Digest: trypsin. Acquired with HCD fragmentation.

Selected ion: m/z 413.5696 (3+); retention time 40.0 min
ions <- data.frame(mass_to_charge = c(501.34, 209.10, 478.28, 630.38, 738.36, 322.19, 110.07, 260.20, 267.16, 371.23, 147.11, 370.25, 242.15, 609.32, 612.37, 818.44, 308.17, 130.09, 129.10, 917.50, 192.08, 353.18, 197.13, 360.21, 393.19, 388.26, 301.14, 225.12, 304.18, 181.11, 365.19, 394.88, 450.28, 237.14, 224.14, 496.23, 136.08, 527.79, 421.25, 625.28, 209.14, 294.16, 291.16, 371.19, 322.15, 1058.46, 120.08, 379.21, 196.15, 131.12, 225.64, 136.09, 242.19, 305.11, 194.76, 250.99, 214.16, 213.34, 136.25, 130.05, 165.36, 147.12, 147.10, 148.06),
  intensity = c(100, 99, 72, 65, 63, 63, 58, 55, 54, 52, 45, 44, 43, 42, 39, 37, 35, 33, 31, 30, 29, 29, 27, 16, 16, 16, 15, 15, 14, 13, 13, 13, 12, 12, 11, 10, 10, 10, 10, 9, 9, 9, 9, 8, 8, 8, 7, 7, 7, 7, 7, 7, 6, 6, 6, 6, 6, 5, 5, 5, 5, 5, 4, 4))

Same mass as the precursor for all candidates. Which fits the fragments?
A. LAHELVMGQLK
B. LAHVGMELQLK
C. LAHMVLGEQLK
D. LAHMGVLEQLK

Pick B, LAHVGMELQLK. Matched fragment ions of the b and y series: 6 for A, 13 for B, 6 for C and 8 for D.

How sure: very strong, 99%
Marked peaks:
* 147.11 = y1
* 260.20 = y2
* 388.26 = y3
* 501.34 = y4
* 630.38 = y5
* 818.44 = y7
* 917.50 = y8
* 527.79 = y9^2
* 322.19 = b3
* 421.25 = b4
* 478.28 = b5
* 609.32 = b6
* 738.36 = b7
* 129.10 = y1-18
* 130.09 = y1-17
* 242.19 = y2-18
* 370.25 = y3-18
* 371.23 = y3-17
* 612.37 = y5-18
* 304.18 = b3-18
* 450.28 = a5
* 181.11 = int(AH-28)
* 209.10 = int(AH)
* 209.14 = int(HV-28)
* 214.16 = int(LQ-28)
* 237.14 = int(HV)
* 242.15 = int(LQ)
* 294.16 = int(HVG)
* 308.17 = int(AHV)
* 365.19 = int(AHVG)
* 110.07 = imm. H